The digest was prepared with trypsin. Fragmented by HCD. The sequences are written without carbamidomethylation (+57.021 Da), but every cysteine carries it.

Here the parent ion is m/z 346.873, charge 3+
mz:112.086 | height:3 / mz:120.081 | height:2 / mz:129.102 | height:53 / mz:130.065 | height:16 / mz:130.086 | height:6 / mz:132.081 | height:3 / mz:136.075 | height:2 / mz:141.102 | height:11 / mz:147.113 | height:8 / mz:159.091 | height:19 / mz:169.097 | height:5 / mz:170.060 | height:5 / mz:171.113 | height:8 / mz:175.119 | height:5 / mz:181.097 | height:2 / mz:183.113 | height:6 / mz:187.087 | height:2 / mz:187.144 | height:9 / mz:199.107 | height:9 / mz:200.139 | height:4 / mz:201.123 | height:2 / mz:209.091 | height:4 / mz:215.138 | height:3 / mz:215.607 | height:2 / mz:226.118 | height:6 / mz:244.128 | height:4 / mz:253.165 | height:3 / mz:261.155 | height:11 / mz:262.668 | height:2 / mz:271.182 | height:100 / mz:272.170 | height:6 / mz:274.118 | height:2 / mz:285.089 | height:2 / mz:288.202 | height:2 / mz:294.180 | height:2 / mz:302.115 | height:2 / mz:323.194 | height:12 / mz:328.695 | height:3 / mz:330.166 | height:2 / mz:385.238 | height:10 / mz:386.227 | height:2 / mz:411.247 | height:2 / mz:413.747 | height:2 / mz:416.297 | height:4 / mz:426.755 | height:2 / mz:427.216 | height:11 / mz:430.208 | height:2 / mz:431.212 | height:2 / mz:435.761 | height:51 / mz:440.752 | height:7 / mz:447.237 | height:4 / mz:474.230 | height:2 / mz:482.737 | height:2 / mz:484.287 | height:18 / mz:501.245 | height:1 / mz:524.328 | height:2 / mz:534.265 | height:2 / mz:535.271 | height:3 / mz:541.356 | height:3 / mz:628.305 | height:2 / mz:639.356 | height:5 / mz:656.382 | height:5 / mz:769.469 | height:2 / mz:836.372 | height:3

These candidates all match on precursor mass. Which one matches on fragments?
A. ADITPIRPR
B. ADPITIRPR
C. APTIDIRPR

Pick C, APTIDIRPR. The b and y ion matches total 5 for A, 5 for B and 11 for C.

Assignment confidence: firm
Marked peaks:
* 112.086 = imm R-NH3
* 141.102 = a2
* 169.097 = b2
* 171.113 = PT-CO internal
* 175.119 = y1
* 181.097 = PT-H2O internal
* 187.144 = TI-CO internal
* 199.107 = PT internal
* 215.138 = TI internal
* 262.668 = y4-NH3++
* 271.182 = y4++
* 272.170 = y2
* 323.194 = y8+++
* 328.695 = y5++
* 330.166 = TID internal
* 385.238 = y6++
* 411.247 = y3-NH3
* 426.755 = y7-H2O++
* 427.216 = PTID internal
* 435.761 = y7++
* 484.287 = y8++
* 524.328 = y4-NH3
* 541.356 = y4
* 639.356 = y5-NH3
* 656.382 = y5
* 769.469 = y6